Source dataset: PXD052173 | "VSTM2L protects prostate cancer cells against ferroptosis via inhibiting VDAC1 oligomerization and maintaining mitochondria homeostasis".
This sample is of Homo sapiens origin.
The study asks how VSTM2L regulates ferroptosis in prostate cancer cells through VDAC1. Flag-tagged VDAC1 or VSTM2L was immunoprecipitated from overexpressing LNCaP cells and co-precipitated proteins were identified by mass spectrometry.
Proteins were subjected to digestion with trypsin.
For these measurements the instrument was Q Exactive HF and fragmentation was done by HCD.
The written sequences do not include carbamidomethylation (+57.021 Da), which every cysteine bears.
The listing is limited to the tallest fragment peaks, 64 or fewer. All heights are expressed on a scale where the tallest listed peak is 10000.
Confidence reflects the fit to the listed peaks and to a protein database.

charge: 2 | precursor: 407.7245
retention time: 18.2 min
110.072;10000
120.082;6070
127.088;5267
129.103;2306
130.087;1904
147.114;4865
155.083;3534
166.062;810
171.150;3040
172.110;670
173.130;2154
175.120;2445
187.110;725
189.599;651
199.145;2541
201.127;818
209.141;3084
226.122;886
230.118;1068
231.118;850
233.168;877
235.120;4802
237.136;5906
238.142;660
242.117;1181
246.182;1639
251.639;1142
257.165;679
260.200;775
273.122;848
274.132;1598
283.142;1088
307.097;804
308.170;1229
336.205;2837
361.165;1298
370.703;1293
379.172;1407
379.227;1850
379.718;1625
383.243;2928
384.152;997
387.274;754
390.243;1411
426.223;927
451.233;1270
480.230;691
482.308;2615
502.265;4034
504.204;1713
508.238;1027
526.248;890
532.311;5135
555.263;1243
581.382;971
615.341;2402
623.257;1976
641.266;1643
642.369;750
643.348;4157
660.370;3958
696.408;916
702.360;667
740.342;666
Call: GPQGNTIK - 90%
PTMs: none
Molecular formula: C34H59N11O12
Share of listed intensity explained: 28%
Bond coverage: 4 of 7
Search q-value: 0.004
Organism: Homo sapiens
Observed mass: 813.434 Da
Cleavage: one end was not made by the enzyme
Annotation:
110.072;10000 none
120.082;6070 none
127.088;5267 a2
129.103;2306 y1-18
130.087;1904 y1-17
147.114;4865 y1
155.083;3534 b2
166.062;810 none
171.150;3040 none
172.110;670 none
173.130;2154 none
175.120;2445 none
187.110;725 none
189.599;651 none
199.145;2541 none
201.127;818 none
209.141;3084 none
226.122;886 none
230.118;1068 none
231.118;850 none
233.168;877 none
235.120;4802 none
237.136;5906 none
238.142;660 none
242.117;1181 none
246.182;1639 none
251.639;1142 none
257.165;679 none
260.200;775 y2
273.122;848 GNT internal
274.132;1598 none
283.142;1088 b3
307.097;804 none
308.170;1229 none
336.205;2837 none
361.165;1298 none
370.703;1293 y7-17^2+
379.172;1407 none
379.227;1850 none
379.718;1625 none
383.243;2928 none
384.152;997 none
387.274;754 none
390.243;1411 none
426.223;927 none
451.233;1270 none
480.230;691 none
482.308;2615 none
502.265;4034 none
504.204;1713 none
508.238;1027 none
526.248;890 none
532.311;5135 y5
555.263;1243 b6
581.382;971 none
615.341;2402 none
623.257;1976 none
641.266;1643 none
642.369;750 y6-18
643.348;4157 y6-17
660.370;3958 y6
696.408;916 none
702.360;667 none
740.342;666 none